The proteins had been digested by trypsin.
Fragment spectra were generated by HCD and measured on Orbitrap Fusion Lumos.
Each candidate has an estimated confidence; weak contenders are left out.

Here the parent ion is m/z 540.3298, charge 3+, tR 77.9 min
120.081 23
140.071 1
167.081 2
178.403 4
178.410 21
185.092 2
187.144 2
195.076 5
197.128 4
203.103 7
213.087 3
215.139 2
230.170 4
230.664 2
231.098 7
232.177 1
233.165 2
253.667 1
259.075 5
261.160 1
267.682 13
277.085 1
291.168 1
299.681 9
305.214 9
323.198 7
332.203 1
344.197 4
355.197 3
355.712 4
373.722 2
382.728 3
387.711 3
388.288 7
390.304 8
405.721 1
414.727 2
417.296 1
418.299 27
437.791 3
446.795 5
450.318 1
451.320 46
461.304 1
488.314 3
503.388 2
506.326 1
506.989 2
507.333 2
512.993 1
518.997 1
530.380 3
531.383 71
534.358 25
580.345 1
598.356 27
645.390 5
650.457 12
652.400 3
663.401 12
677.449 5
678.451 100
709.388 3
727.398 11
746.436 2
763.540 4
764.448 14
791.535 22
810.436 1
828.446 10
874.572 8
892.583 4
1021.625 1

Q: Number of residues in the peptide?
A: The peptide has 8 residues.

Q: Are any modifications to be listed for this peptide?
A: Yes, it bears a TMTpro tag on the N-terminus, oxidation on M7 and a TMTpro tag on K8.

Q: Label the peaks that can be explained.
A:
451.320  y1 +K[+304.2071]
598.356  y2 +M[+15.9949]
299.681  y2++
727.398  y3 +E
828.446  y4 +T
414.727  y4++
418.299  b1 +[+304.2071]-I
531.383  b2 +L
678.451  b3 +F
791.535  b4 +I
892.583  b5 +T
1021.625  b6 +E
534.358  y2-CH4SO
580.345  y2-H2O
267.682  y2-CH4SO++
291.168  y2-NH3++
663.401  y3-CH4SO
709.388  y3-H2O
355.197  y3-H2O++
764.448  y4-CH4SO
810.436  y4-H2O
382.728  y4-CH4SO++
405.721  y4-H2O++
874.572  b5-H2O
390.304  a1
503.388  a2
650.457  a3
763.540  a4
518.997  precursor-CH4SO+++
187.144  int IT-CO
197.128  int IT-H2O
203.103  int TE-CO
213.087  int TE-H2O
215.139  int IT
231.098  int TE
233.165  int LF-CO
259.075  int EM[+15.9949]-H2O
261.160  int LF
277.085  int EM[+15.9949]
120.081  F immonium
305.214  tag ion

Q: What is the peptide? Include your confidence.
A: [+304.2071]-ILFITEM[+15.9949]K[+304.2071] (confident)

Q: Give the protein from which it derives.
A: Serine/threonine-protein phosphatase 2A activator (PTPA, Q15257), residues 292 to 299.

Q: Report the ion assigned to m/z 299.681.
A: You are looking at y2++ at m/z 299.681, which corresponds to the last 2 residues (MK), charge 2+.

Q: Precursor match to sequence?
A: Error in ppm: +0.9 (calculated m/z 540.3293).